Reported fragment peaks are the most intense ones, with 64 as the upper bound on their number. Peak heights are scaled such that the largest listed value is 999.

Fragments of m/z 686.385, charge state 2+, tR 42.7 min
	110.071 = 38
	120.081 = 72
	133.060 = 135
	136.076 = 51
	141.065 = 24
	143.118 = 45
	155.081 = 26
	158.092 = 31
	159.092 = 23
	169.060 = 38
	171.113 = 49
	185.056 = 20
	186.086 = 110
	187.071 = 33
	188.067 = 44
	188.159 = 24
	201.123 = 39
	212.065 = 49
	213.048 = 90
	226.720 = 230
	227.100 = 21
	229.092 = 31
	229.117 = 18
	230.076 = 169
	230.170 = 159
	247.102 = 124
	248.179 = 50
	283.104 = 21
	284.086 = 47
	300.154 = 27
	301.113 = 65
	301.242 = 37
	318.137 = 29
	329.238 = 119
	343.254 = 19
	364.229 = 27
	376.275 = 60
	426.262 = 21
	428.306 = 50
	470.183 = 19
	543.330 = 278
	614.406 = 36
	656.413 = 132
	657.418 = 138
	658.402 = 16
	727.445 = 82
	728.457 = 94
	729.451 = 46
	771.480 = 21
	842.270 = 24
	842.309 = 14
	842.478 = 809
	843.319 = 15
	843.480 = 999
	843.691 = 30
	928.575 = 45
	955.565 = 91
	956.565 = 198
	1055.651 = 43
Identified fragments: 842.478 -> b6 | 543.330 -> b3 | 230.076 -> y2-NH3 | 230.170 -> intact tag | 133.060 -> y1 | 656.413 -> b4 | 247.102 -> y2 | 329.238 -> b1 | 955.565 -> b7 | 727.445 -> b5 | 301.113 -> y3-NH3 | 428.306 -> b2 | 301.242 -> a1 | 229.092 -> y2-H2O | 318.137 -> y3 | 300.154 -> int. DLA
Proposed peptide: (tmt)-VVDLADIVANN, very high, 99%
Molecular formula: C57[13C]4H103N14[15N]O20; Intensity explained: 43%; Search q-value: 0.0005; Precursor neutral mass: 1370.755 Da; Cleavage: one end was not made by the enzyme

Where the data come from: Species sampled: Arabidopsis thaliana. Sample details: material: whole seedlings. Enzyme: trypsin. Precursors were fragmented using HCD; instrument: Q Exactive.